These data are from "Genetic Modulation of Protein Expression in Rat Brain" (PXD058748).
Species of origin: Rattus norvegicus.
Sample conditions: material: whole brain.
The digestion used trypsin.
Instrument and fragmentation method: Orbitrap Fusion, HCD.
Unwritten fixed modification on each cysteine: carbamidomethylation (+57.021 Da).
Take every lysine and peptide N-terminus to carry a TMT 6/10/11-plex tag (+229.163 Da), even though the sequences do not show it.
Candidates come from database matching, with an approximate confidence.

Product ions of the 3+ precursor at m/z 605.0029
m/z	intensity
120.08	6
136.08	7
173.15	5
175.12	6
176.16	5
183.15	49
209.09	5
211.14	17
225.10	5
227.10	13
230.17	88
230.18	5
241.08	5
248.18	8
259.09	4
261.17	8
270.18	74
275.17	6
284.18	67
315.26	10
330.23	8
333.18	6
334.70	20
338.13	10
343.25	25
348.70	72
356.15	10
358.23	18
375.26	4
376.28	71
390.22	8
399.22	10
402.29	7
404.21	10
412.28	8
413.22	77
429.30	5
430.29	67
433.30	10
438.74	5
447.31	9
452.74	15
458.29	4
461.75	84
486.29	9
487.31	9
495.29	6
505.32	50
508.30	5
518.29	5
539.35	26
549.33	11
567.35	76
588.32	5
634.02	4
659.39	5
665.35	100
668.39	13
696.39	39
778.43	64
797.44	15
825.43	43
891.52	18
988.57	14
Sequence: LSHEEPLLCEK - 99%
Modifications: only the fixed ones; Chemical formula: C74[13C]8H135N17[15N]2O24S; Calculated monoisotopic mass: 1811.9857 Da; Precursor error: +0.6 ppm; Matched intensity: 82%; Bond coverage: 10 of 10; Observed mass: 1811.987 Da; Order taken from the database: none
Labelled peaks:
120.08	6	?
136.08	7	?
173.15	5	?
175.12	6	?
176.16	5	?
183.15	49	int PL-CO
209.09	5	int EP-H2O
211.14	17	int PL
225.10	5	int SH
227.10	13	int EP
230.17	88	tag ion
230.18	5	?
241.08	5	int EE-H2O
248.18	8	?
259.09	4	int EE
261.17	8	?
270.18	74	?
275.17	6	b(3)-H2O++
284.18	67	b(3)++
315.26	10	a(1)
330.23	8	?
333.18	6	y(3)++
334.70	20	?
338.13	10	int EEP-H2O
343.25	25	b(1)
348.70	72	b(4)++
356.15	10	int EEP
358.23	18	?
375.26	4	?
376.28	71	y(1)
390.22	8	?
399.22	10	?
402.29	7	a(2)
404.21	10	b(5)-H2O++
412.28	8	b(2)-H2O
413.22	77	b(5)++
429.30	5	?
430.29	67	b(2)
433.30	10	?
438.74	5	?
447.31	9	?
452.74	15	b(6)-H2O++
458.29	4	?
461.75	84	b(6)++
486.29	9	?
487.31	9	y(2)-H2O
495.29	6	?
505.32	50	y(2)
508.30	5	?
518.29	5	b(7)++
539.35	26	a(3)
549.33	11	b(3)-H2O
567.35	76	b(3)
588.32	5	?
634.02	4	?
659.39	5	?
665.35	100	y(3)
668.39	13	a(4)
696.39	39	b(4)
778.43	64	y(4)
797.44	15	a(5)
825.43	43	b(5)
891.52	18	y(5)
988.57	14	y(6)